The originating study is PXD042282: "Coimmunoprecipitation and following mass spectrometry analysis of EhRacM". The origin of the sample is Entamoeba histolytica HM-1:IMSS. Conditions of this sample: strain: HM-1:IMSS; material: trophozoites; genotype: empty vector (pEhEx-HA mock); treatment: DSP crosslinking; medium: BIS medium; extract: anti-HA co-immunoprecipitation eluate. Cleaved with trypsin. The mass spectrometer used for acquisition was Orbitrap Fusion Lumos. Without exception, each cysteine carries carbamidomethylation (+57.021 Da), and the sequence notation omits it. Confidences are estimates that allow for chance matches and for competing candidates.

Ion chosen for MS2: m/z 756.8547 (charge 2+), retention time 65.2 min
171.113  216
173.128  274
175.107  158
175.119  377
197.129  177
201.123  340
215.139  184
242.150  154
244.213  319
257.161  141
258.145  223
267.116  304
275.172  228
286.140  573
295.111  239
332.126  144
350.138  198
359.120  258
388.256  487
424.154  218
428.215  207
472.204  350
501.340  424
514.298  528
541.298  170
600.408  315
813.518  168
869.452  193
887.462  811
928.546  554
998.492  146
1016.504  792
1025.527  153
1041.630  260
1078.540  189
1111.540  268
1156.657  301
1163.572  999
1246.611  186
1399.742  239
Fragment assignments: 175.11 -> a2, 175.12 -> y1, 332.13 -> b3-H2O, 350.14 -> b3, 424.15 -> internal M(+15.99)FE, 514.30 -> y4, 869.45 -> y7-H2O, 887.46 -> y7, 998.49 -> y8-H2O, 1016.50 -> y8, 1163.57 -> y9, 1246.61 -> y10-CH4SO
Best match: TTM(+15.99)FEEPFPIER, probability 0.90
Backbone bonds with an ion: 5 of 11
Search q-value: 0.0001
Source protein: Leucine-rich repeat containing protein (EHI_177990, C4M553)
Protein positions: 159-170
Protein's organism: Entamoeba histolytica
Stretches of unproven order: T1-M3, E6-F8, P9-E11
Further peaks fit a co-eluting peptide: IGDADIDNVVILQK, 2+, precursor 756.92. Ions: 171.11 -> b2, 275.17 -> y2, 286.14 -> b3, 388.26 -> y3, 472.20 -> b5, 501.34 -> y4, 600.41 -> y5, 813.52 -> y7, 928.55 -> y8, 1041.63 -> y9, 1156.66 -> y10, 1399.74 -> y13